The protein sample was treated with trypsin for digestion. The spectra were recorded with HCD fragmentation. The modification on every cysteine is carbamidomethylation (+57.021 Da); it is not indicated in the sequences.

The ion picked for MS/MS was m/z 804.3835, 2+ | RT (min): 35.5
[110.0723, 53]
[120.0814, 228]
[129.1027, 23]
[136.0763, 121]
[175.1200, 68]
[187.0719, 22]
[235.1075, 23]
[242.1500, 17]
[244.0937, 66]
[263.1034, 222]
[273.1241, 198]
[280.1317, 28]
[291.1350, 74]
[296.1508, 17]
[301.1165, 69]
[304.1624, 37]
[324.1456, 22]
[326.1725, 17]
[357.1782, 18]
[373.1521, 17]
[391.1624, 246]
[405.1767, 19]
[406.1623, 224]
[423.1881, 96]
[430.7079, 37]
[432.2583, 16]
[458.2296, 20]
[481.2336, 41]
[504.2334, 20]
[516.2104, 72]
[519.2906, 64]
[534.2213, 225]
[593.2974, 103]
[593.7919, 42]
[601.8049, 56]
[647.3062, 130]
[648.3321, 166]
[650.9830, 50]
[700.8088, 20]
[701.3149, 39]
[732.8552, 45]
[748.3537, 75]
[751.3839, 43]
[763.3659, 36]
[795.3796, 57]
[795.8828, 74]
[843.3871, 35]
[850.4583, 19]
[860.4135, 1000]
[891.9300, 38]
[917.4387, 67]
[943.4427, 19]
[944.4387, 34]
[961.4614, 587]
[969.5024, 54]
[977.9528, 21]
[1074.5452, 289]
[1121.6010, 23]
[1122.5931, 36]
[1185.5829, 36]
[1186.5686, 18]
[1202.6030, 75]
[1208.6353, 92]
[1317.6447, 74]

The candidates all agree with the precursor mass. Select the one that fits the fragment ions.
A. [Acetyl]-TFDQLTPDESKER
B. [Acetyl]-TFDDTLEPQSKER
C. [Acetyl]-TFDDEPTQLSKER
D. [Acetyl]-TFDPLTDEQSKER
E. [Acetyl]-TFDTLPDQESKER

Choice A, [Acetyl]-TFDQLTPDESKER.

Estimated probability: 99%
Identified fragments: 175.1200: y1 +R; 304.1624: y2 +E; 432.2583: y3 +K; 519.2906: y4 +S; 648.3321: y5 +E; 763.3659: y6 +D; 860.4135: y7 +P; 430.7079: y7 2+; 961.4614: y8 +T; 481.2336: y8 2+; 1074.5452: y9 +L; 1202.6030: y10 +Q; 601.8049: y10 2+; 732.8552: y12 2+ +FD; 291.1350: b2 +[Acetyl]-TF; 406.1623: b3 +D; 534.2213: b4 +Q; 647.3062: b5 +L; 748.3537: b6 +T; 843.3871: y7-NH3; 943.4427: y8-H2O; 944.4387: y8-NH3; 1185.5829: y10-NH3; 593.2974: y10-NH3 2+; 273.1241: b2-H2O; 516.2104: b4-H2O; 795.3796: precursor-H2O 2+; 235.1075: internal FD-CO; 242.1500: internal QL; 244.0937: internal DQ; 263.1034: internal FD; 357.1782: internal DQL; 391.1624: internal FDQ; 458.2296: internal DQLT; 120.0814: F immonium; 795.8828: precursor-H2O 2+ M+1